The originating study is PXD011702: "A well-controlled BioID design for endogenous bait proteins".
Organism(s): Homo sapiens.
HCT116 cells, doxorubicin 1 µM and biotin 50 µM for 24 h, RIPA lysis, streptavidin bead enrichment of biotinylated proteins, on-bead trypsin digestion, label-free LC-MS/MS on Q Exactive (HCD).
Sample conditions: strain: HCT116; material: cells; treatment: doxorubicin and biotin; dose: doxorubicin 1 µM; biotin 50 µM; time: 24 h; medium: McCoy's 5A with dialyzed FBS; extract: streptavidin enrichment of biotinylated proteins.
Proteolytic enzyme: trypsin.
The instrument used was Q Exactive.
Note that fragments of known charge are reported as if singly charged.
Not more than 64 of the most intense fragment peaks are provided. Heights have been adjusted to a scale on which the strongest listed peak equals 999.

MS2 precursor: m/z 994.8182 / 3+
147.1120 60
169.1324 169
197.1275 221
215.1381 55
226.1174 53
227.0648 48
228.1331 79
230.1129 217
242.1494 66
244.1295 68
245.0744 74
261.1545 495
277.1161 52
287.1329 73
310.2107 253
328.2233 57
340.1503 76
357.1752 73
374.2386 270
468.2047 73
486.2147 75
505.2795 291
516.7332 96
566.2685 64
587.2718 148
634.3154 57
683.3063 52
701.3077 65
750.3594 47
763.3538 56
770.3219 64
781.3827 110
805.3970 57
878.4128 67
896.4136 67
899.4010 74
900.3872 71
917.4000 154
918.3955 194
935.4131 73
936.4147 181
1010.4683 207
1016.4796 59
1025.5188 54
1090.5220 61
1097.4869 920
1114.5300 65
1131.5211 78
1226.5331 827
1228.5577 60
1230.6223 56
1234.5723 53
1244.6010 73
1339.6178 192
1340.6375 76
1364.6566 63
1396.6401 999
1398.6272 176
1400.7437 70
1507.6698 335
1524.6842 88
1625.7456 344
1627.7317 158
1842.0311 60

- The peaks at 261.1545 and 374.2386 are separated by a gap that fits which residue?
  They sit 113.0841 apart, and that matches leucine or isoleucine (L/I) (residue mass 113.0841).

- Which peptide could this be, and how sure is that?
  EDLQTNSFPVLLTQGLESNDFEMLNK
Certainty: 0.99

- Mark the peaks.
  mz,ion
147.1120,y1
169.1324,internal PV-28
197.1275,internal PV
215.1381,internal LT
227.0648,b2-18
228.1331,internal LN
230.1129,internal QT
242.1494,internal LQ
244.1295,y2-17
245.0744,b2
261.1545,y2
277.1161,internal FE
287.1329,internal TQG
310.2107,internal PVL
328.2233,internal LLT
340.1503,b3-18
357.1752,internal DLQ
374.2386,y3
468.2047,b4-18
486.2147,b4
505.2795,y4
587.2718,b5
634.3154,y5
683.3063,b6-18
701.3077,b6
770.3219,b7-18
781.3827,y6
878.4128,y7-18
896.4136,y7
917.4000,b8-18
918.3955,b8-17
935.4131,b8
1010.4683,y8
1097.4869,y9
1131.5211,b10
1226.5331,y10
1244.6010,b11
1339.6178,y11
1396.6401,y12
1507.6698,y13-17
1524.6842,y13
1625.7456,y14

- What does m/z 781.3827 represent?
  m/z 781.3827 = y6; the last 6 residues (FEMLNK), charge 1+.

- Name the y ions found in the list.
  y1, y2, y3, y4, y5, y6, y7, y8, y9, y10, y11, y12, y13 and y14.

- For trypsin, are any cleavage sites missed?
  Missed sites: 0.

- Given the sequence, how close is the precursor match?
  Error 0.0 ppm vs. calculated m/z 994.8182.